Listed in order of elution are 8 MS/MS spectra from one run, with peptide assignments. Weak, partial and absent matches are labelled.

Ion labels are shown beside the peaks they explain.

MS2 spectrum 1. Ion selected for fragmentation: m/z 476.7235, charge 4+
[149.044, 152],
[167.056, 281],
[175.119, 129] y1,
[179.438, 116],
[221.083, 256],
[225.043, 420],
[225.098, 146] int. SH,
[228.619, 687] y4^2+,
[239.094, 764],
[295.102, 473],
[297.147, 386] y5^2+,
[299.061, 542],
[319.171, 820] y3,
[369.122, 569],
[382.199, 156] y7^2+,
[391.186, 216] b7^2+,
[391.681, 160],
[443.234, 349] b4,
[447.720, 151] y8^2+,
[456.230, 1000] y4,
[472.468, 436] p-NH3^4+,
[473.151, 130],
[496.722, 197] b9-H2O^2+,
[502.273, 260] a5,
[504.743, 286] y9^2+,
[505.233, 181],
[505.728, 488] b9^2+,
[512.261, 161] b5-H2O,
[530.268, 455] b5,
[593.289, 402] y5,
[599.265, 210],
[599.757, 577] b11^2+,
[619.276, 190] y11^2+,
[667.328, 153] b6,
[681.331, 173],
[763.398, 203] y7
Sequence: RGTQSHNN[Deamidated]NMGLHHSGR, 0.35; alternatively RGTQSHNNN[Deamidated]MGLHHSGR, 0.35; alternatively RGTQSHN[Deamidated]NNMGLHHSGR, 0.30
These differ only in where the modification sits.

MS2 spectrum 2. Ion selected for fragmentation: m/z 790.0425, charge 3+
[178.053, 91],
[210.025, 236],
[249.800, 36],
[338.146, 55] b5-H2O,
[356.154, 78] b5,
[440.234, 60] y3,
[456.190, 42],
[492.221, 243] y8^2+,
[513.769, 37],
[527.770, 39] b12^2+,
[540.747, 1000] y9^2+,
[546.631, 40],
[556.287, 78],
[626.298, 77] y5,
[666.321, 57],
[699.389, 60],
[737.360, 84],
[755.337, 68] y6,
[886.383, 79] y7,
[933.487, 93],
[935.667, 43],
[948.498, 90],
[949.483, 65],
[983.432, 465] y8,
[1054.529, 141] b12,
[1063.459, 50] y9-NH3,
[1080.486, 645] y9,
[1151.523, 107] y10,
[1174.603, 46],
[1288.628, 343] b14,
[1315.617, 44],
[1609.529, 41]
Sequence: GGPGSPVKGPGYYAPPMEGEHQR, 0.90

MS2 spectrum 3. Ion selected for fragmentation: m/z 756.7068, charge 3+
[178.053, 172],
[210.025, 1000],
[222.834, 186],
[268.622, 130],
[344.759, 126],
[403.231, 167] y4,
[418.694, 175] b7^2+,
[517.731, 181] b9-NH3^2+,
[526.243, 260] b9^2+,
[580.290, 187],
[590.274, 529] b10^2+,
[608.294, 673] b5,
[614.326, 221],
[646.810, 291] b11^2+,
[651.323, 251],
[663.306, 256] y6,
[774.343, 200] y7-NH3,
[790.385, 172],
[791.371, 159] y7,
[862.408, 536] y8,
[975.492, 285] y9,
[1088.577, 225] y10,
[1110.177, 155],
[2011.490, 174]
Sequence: GREQHPMNTQLLAQMEGAQK via the M+1 peak, 0.90

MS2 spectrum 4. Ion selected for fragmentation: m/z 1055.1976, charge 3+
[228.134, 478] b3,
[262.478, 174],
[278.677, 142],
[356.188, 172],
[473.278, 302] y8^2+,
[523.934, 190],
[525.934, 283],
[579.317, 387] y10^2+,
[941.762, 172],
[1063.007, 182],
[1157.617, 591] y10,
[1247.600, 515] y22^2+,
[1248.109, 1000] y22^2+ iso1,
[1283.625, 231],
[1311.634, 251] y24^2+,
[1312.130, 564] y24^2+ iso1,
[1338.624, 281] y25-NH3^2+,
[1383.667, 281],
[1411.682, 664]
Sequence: GVAIGAAGAPGDQLHMQTDVDPDTREVLTAR via the M+2 peak, 0.55

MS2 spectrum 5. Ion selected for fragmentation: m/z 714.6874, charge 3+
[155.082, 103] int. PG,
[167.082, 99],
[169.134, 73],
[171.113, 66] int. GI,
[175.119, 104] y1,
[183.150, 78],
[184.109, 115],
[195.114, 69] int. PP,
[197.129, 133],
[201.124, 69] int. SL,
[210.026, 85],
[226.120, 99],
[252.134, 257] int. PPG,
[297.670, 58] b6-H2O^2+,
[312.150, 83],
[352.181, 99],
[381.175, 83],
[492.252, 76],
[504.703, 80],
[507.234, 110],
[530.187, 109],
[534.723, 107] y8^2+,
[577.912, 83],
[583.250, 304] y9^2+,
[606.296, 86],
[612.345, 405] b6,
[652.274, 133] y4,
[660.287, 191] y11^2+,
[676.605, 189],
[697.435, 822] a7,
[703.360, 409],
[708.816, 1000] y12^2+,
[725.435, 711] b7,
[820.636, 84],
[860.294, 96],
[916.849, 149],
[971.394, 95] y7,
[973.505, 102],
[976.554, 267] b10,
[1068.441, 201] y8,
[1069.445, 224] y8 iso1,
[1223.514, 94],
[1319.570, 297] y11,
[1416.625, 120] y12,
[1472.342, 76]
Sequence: RSLPTGIPPGPPGFDWMC[Carbamidomethyl]R via the M+1 peak, 0.90

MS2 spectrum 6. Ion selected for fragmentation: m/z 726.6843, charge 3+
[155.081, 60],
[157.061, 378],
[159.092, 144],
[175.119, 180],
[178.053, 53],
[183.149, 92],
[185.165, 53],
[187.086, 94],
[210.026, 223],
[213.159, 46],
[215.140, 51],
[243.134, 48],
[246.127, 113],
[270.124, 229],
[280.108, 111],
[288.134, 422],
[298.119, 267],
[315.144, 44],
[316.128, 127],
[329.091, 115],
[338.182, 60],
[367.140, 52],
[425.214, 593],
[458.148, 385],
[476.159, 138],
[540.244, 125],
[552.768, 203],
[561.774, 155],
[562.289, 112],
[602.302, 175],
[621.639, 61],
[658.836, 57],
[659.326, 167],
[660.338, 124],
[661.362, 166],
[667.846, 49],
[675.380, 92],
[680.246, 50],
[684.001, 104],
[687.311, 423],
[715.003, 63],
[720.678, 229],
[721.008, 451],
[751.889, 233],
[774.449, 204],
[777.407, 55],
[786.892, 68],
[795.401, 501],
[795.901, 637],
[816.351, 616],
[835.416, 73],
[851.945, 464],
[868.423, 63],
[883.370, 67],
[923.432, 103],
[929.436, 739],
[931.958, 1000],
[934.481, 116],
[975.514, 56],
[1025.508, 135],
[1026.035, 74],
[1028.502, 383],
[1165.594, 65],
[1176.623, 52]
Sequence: not identified

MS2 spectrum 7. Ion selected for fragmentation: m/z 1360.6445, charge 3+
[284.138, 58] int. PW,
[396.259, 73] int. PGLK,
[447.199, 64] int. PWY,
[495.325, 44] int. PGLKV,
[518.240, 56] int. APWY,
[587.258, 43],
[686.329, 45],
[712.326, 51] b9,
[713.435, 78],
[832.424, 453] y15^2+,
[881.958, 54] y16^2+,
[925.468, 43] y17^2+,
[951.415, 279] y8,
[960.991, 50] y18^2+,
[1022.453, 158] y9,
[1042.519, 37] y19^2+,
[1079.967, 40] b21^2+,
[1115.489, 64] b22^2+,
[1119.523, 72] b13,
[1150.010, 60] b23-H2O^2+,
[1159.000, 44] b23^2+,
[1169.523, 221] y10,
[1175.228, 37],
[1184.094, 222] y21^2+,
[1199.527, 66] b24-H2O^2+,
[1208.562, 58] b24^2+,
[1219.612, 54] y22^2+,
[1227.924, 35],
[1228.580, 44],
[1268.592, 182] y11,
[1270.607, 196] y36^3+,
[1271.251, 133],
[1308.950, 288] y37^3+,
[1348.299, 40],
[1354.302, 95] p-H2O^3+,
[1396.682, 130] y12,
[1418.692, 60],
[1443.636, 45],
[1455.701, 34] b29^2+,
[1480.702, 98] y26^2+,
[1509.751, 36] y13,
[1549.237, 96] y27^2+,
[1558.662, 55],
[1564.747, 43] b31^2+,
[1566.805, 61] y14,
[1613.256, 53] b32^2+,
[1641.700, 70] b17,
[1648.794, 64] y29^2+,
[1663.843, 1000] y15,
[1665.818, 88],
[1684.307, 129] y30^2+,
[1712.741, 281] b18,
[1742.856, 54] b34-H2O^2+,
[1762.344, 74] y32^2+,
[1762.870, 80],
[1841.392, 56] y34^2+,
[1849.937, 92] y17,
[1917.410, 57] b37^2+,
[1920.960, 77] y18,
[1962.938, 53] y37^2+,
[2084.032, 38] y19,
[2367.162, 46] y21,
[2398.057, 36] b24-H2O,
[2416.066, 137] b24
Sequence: GPN[Deamidated]GASAGVAAQHSQC[Carbamidomethyl]FAPWYASVPGLKVFAPYNSEDAR via the M+1 peak, 0.90

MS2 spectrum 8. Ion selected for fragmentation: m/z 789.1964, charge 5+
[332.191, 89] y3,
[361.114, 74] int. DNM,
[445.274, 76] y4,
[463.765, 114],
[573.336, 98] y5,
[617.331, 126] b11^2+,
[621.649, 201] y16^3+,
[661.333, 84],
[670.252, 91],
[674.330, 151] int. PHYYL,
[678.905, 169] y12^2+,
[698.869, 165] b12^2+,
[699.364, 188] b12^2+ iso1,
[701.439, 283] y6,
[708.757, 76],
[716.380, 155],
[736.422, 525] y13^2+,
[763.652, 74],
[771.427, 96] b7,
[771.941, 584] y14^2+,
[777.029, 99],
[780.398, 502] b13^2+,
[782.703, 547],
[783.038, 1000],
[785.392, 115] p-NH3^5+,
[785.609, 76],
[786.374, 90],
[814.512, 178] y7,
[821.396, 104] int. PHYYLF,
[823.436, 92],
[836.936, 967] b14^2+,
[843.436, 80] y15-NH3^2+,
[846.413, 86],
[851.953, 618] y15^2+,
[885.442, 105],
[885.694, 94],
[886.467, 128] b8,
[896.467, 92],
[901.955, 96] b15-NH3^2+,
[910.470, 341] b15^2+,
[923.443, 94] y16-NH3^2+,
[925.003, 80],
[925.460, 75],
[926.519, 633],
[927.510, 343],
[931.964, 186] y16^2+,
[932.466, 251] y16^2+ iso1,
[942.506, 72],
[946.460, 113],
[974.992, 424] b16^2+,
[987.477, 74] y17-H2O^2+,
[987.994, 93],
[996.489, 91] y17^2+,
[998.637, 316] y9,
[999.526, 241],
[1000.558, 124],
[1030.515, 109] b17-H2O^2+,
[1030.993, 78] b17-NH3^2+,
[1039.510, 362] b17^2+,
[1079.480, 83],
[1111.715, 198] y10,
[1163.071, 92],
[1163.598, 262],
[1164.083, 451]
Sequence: LTQSKNVDIPHYYLFEEC[Carbamidomethyl]C[Carbamidomethyl]ADNMLALIKQLNAK via the M+2 peak, 0.99

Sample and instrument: Species in the dataset: Leishmania tarentolae and Trypanosoma cruzi cruzi. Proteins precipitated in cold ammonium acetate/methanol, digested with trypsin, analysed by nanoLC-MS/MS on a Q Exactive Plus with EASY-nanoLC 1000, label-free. For digestion, trypsin was used.